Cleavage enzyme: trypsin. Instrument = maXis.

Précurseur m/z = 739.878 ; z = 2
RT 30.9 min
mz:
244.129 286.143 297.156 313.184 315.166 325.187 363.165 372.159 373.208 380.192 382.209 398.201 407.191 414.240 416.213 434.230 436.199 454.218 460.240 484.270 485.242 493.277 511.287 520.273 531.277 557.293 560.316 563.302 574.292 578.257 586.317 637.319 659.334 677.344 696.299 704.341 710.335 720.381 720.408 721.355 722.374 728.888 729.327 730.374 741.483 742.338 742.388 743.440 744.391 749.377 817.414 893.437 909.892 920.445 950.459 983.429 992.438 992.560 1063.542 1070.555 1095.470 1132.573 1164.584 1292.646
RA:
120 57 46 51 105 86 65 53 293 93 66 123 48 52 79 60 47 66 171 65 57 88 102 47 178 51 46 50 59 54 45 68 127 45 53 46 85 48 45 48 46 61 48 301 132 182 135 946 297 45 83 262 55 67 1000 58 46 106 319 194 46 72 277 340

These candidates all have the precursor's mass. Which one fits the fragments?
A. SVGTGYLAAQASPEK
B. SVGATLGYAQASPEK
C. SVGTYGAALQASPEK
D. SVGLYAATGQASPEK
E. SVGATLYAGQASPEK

B

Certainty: 99%
Peak assignments: b3 = 244.129 | b4-H2O = 297.156 | b4 = 315.166 | internal YAQ = 363.165 | y3 = 373.208 | b5-H2O = 398.201 | b5 = 416.213 | y4 = 460.240 | b6-H2O = 511.287 | y5 = 531.277 | b7 = 586.317 | y6 = 659.334 | y7 = 730.374 | b8 = 749.377 | y8 = 893.437 | y9 = 950.459 | y10 = 1063.542 | y11 = 1164.584 | y13 = 1292.646